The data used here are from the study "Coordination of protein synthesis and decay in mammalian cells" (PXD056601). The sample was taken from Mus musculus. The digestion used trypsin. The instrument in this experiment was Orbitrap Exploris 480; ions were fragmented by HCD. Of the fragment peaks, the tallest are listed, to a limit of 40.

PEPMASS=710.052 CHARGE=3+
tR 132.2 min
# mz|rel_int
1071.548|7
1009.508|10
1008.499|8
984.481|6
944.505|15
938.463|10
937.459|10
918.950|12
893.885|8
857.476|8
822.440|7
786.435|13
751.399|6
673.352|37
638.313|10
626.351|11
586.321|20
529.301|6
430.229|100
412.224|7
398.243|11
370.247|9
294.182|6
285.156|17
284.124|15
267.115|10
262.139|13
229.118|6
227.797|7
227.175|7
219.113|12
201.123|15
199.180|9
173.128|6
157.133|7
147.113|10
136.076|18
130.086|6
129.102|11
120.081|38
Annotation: [(129.10, "y1-H2O"), (130.09, "y1-NH3"), (147.11, "y1"), (173.13, "internal-LS-CO"), (199.18, "internal-IL-CO"), (201.12, "internal-LS"), (227.18, "internal-IL"), (229.12, "internal-LD"), (262.14, "y2"), (284.12, "internal-PAD"), (285.16, "b3"), (370.25, "a4"), (398.24, "b4"), (412.22, "y4-H2O"), (430.23, "y4"), (529.30, "y5"), (586.32, "y6"), (626.35, "b6"), (673.35, "y7"), (786.44, "y8"), (857.48, "y9"), (944.51, "y10"), (1071.55, "b10")]
Candidates:
1) IGNILDLC[+57.0215]TALSALSGVPADK: 0.99
Modifications: carbamidomethylation on C8 | Elemental formula: C92H158N24O31S | Monoisotopic mass: 2127.1246 Da | Matched intensity: 66% | Cleavages seen: 13 of 20 | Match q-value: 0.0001 | Protein: Ubiquitin carboxyl-terminal hydrolase 15 (Usp15, Q8R5H1) | Position in protein: 499-519 | Taxon: Mus musculus | Neutral mass: 2127.134 Da | Order not shown by the fragments: I1-N3, L5-D6, L7-A10, P18-A19